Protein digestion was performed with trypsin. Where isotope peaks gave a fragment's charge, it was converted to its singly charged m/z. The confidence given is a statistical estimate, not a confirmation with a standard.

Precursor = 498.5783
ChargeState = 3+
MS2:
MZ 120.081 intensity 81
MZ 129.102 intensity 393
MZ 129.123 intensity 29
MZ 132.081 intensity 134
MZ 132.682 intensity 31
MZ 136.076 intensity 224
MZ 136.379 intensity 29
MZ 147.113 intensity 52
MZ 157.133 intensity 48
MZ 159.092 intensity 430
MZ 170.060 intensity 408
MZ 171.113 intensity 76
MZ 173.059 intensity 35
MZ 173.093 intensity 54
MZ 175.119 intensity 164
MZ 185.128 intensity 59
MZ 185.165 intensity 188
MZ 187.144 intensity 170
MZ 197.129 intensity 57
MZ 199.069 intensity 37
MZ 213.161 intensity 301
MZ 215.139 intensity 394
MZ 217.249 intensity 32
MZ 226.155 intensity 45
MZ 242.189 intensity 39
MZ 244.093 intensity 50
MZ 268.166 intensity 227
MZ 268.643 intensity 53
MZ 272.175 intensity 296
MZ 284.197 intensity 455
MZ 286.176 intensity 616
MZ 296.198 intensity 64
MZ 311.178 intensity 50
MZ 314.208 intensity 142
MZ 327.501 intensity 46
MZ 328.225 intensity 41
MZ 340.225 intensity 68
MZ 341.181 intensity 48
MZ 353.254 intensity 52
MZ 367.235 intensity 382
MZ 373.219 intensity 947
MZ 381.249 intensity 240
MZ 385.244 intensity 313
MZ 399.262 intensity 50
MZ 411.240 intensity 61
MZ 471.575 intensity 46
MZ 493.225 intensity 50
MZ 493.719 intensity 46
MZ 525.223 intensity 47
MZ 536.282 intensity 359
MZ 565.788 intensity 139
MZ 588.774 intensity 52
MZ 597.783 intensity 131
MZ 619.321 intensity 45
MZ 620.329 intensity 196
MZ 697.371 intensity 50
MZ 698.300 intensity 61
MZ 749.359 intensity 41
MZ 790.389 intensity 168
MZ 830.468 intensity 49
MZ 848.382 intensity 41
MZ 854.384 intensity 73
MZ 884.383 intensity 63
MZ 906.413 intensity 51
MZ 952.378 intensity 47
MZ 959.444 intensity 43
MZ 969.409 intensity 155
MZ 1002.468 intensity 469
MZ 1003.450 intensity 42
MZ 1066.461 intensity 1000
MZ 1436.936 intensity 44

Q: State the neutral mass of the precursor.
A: In daltons, 1492.713, from (m/z − 1.00728) × 3.

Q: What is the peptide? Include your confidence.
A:
1. WLKPN[Deamidated]GNM[Oxidation]YPTR (prob. 99%)

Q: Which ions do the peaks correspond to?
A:
136.076  imm Y
159.092  imm W
175.119  y1
268.643  y4^2
272.175  a2
341.181  int KPN[Deamidated]
373.219  y3
411.240  b3-NH3
525.223  y9-NH3^2
536.282  y4
588.774  y10-H2O^2
597.783  y10^2
619.321  y5-CH4SO
697.371  b6
790.389  y7-CH4SO
854.384  y7
952.378  y8-NH3
969.409  y8
1002.468  y9-CH4SO
1066.461  y9

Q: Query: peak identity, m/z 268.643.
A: m/z 268.643 = y4^2; the last 4 residues (YPTR), charge 2+.